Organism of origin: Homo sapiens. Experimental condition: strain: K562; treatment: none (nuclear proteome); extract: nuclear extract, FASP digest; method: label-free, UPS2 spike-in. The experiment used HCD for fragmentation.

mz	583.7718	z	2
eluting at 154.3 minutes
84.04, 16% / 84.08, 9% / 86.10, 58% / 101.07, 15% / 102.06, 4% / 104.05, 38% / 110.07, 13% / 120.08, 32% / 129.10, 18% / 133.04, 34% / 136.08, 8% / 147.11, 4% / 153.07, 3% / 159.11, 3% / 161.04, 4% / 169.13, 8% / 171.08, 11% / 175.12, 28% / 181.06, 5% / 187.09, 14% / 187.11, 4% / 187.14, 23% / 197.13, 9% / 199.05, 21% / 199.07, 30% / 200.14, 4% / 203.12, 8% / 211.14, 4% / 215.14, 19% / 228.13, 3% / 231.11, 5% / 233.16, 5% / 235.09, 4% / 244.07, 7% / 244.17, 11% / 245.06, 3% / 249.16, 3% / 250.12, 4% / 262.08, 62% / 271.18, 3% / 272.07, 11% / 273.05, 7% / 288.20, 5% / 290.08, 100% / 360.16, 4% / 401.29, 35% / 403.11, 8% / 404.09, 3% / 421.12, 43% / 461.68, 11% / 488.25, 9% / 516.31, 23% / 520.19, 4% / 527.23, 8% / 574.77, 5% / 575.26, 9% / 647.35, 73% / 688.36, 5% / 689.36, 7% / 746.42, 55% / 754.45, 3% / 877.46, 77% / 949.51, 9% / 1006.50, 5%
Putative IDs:
* C[Carbamidomethyl]EMVMDILR (99%)
Mass error: -0.3 ppm | Explained intensity: 66% | Bonds covered: 8 of 8 | Organism: Homo sapiens | Stretches of unproven order: none
Identified fragments: {"immonium E-H2O": 84.04, "immonium L/I": 86.10, "immonium E": 102.06, "immonium M": 104.05, "a1": 133.04, "y1": 175.12, "int. MV-CO": 203.12, "int. MV": 231.11, "a2": 262.08, "y2-NH3": 271.18, "b2-H2O": 272.07, "y2": 288.20, "b2": 290.08, "int. EMV": 360.16, "y3": 401.29, "b3-H2O": 403.11, "b3": 421.12, "y4": 516.31, "b4": 520.19, "p-H2O^2+": 574.77, "p-NH3^2+": 575.26, "y5": 647.35, "y6": 746.42, "y7": 877.46, "y8": 1006.50}